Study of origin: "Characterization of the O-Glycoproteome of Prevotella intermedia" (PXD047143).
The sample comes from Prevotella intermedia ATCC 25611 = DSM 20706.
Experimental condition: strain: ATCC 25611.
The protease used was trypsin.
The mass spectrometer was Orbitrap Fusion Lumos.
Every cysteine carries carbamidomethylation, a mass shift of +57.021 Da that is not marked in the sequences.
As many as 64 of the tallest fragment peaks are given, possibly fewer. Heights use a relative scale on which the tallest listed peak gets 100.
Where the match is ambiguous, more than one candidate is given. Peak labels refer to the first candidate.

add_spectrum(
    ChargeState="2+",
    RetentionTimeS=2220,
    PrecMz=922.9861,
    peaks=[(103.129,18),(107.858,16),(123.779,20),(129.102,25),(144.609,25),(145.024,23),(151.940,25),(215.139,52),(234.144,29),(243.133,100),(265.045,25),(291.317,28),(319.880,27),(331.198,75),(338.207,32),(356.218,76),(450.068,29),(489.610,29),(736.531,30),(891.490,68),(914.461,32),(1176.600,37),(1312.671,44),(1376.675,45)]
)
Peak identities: y2+ +SK (234.144), y3+ +P (331.198), y11+ (1176.600), y13+ +EA (1376.675), b2+ +EL (243.133), b3+ +L (356.218), y1-H2O+ (129.102), y13-CH4SO+ (1312.671), b3-H2O+ (338.207), a2+ (215.139)
Matches:
  ELLLEAGVDKAEVM(ox)PSK (0.90)
Modified residues: oxidation on M14 | Chemical formula: C80H137N19O28S | Calculated mass: 1843.9601 Da | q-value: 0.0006 | Observed mass: 1843.958 Da | Stretches of unproven order: E1-L2, E5-A6, G7-M14, S16-K17